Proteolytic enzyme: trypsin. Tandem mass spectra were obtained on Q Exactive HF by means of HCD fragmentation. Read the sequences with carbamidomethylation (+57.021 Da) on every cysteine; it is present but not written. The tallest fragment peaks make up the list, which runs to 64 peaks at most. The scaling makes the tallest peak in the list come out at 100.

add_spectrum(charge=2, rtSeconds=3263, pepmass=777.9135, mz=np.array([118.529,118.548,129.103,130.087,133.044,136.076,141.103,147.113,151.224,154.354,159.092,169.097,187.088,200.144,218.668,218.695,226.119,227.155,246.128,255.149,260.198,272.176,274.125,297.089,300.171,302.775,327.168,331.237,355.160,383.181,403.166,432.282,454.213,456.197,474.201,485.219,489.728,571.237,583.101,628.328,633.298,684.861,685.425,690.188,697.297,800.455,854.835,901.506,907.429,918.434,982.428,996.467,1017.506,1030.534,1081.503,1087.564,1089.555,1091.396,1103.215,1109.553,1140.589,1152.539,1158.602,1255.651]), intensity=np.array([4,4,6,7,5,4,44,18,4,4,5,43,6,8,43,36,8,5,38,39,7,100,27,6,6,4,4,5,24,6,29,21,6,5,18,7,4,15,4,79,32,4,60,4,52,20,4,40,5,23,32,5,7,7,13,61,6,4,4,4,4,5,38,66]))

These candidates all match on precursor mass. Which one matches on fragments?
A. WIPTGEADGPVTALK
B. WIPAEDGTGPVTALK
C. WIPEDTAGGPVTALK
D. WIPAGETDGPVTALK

D, namely WIPAGETDGPVTALK. Matched ions (b and y): 11 for A, 11 for B, 10 for C and 14 for D.

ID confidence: 99%
Fragment ions: y1+ (147.113) | y2+ (260.198) | y3+ (331.237) | y4+ (432.282) | y7+ (685.425) | y8+ (800.455) | y9+ (901.506) | y10+ (1030.534) | y11+ (1087.564) | y12+ (1158.602) | y13+ (1255.651) | y13++ (628.328) | y14++ (684.861) | b2+ (300.171) | y1-H2O+ (129.103) | y1-NH3+ (130.087) | y12-H2O+ (1140.589) | a2+ (272.176) | int(PA-CO) (141.103) | int(PA) (169.097) | int(PAG) (226.119) | int(PAGE) (355.160) | int(PAGETD) (571.237) | W immonium (159.092)
Probably co-isolated: CLEAVGLDPDM(+15.99)YR (2+), giving b3+ (403.166) | b4+ (474.201) | y3+ (485.219) | y5+ (697.297) | y8+ (982.428) | y9+ (1081.503) | y10+ (1152.539)